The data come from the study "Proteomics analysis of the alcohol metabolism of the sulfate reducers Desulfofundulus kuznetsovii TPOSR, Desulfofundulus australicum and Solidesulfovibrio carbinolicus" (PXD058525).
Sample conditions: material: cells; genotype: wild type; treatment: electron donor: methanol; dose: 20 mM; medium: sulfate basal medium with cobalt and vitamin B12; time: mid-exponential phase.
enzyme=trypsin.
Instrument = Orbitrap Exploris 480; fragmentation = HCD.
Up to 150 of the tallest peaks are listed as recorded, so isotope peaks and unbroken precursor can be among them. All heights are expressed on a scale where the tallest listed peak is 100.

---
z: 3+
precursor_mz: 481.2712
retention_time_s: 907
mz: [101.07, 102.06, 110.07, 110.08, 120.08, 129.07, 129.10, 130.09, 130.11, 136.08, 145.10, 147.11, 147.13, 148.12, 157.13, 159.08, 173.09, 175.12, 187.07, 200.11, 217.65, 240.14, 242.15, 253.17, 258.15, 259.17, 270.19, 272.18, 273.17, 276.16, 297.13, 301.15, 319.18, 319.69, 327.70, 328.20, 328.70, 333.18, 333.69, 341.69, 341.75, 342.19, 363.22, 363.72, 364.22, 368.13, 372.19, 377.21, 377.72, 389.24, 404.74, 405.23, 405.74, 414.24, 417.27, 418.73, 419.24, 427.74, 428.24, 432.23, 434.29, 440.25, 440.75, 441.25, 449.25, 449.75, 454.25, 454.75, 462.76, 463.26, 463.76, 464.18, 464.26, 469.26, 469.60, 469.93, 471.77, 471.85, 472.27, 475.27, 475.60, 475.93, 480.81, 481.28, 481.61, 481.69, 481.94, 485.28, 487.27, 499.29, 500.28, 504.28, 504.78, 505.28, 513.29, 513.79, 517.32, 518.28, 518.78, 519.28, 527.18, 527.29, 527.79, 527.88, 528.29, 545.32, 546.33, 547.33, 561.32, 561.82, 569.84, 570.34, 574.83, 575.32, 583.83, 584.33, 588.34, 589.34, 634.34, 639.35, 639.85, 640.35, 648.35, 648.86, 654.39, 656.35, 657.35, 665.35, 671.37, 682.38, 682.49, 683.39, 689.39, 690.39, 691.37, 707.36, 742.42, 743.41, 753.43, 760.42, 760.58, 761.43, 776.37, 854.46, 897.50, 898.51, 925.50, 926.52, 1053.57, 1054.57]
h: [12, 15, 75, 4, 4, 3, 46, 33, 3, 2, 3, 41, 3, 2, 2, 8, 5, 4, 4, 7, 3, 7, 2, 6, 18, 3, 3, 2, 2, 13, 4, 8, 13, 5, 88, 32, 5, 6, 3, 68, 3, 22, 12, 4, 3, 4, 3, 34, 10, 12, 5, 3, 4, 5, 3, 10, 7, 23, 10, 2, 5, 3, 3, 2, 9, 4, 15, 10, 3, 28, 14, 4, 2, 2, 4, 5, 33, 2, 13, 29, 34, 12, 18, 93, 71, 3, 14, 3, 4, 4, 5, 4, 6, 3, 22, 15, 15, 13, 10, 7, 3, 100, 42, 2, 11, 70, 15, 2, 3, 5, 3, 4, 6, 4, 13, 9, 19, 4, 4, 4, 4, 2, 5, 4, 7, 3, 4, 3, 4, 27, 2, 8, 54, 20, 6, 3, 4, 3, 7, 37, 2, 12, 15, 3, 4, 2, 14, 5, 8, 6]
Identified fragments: y(1) +K 147.11, y(2) +E 276.16, y(3) +L 389.24, y(5) +AQ 588.34, y(6) +T 689.39, y(7) +A 760.42, y(8)^2+ +H 449.25, b(2) +LR 270.19, b(4) +FQ 545.32, b(4)^2+ 273.17, b(5) +H 682.38, b(5)^2+ 341.69, b(6) +A 753.43, b(6)^2+ 377.21, b(7) +T 854.46, b(7)^2+ 427.74, b(8) +A 925.50, b(8)^2+ 463.26, b(9) +Q 1053.57, b(9)^2+ 527.29, b(10)^2+ +L 583.83, b(11)^2+ +E 648.35, y(1)-18 129.10, y(1)-17 130.09, y(2)-18 258.15, y(4)-18 499.29, y(4)-17 500.28, y(6)-18 671.37, y(7)-18 742.42, y(7)-17 743.41, y(11)-17^2+ 656.35, b(2)-17 253.17, b(5)-17 665.35, b(5)-17^2+ 333.18, b(7)-18^2+ 418.73, b(8)-18^2+ 454.25, b(9)-18^2+ 518.28, b(10)-18^2+ 574.83, b(11)-18^2+ 639.35, b(11)-17^2+ 639.85, a(5) 654.39, a(8) 897.50, p-18^3+ 475.27, p-17^3+ 475.60, internal AT-28 145.10, internal AT 173.09, internal AQ 200.11, internal QL 242.15, internal TAQ 301.15, internal ATAQ 372.19, internal RFQ 432.23, imm Q 101.07, imm E 102.06, imm H 110.07, imm F 120.08, y(1)-18 iso1 130.11, y(1) iso1 148.12, b(5)-17^2+ iso1 333.69, b(5)^2+ iso1 342.19, b(6)^2+ iso1 377.72, b(7)-18^2+ iso1 419.24, b(7)^2+ iso1 428.24, b(8)-18^2+ iso1 454.75, b(8)^2+ iso1 463.76, b(8)^2+ iso2 464.26, p-17^3+ iso1 475.93, b(9)-18^2+ iso1 518.78, b(9)^2+ iso1 527.79, b(9)^2+ iso2 528.29, b(4) iso1 546.33, b(10)-18^2+ iso1 575.32, b(10)^2+ iso1 584.33, y(5) iso1 589.34, b(11)-17^2+ iso1 640.35, b(11)^2+ iso1 648.86, b(5) iso1 683.39, y(6) iso1 690.39, y(7) iso1 761.43, a(8) iso1 898.51, b(9) iso1 1054.57
Best hit: LRFQHATAQLEK (prob. 0.99)
Precursor mass error: +5.6 ppm; Share of listed intensity explained: 65%; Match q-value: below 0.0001; From protein: Large ribosomal subunit protein uL29 (rpmC, A0A4P6HN06); Order not shown by the fragments: L1-R2, F3-Q4